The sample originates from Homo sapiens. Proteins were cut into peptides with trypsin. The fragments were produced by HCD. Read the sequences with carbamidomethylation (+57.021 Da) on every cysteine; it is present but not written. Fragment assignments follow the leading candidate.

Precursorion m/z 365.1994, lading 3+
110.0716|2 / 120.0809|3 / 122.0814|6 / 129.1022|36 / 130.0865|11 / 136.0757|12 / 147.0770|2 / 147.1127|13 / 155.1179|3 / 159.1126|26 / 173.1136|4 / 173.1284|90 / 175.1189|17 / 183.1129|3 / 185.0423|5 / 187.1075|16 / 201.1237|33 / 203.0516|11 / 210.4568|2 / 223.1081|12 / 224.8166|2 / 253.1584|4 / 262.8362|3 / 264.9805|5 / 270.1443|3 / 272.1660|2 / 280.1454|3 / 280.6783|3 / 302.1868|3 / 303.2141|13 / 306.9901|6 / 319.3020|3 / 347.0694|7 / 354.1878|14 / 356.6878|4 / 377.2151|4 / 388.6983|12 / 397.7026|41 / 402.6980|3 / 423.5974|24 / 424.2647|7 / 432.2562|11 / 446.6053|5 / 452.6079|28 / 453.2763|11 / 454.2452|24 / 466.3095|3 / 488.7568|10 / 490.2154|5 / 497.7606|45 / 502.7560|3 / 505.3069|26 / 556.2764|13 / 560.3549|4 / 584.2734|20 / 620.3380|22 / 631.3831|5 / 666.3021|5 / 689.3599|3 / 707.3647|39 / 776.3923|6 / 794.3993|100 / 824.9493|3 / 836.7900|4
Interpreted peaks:
129.1022: y1-H2O
130.0865: y1-NH3
147.1127: y1
159.1126: a2
173.1284: internal-SL-CO
183.1129: internal-SL-H2O
187.1075: b2
201.1237: internal-SL
253.1584: y4++
303.2141: y2
354.1878: y6++
388.6983: y7-H2O++
397.7026: y7++
454.2452: y8++
488.7568: y9-H2O++
497.7606: y9++
505.3069: y4
620.3380: y5
689.3599: y6-H2O
707.3647: y6
776.3923: y7-H2O
794.3993: y7
Top hit: VSLSSDTTRK (confident)
Modified residues: none
Calculated mass: 1092.5775 Da
Error: -1.0 ppm
Share of listed intensity explained: 68%
Bond coverage: 8 of 9
Observed mass: 1092.576 Da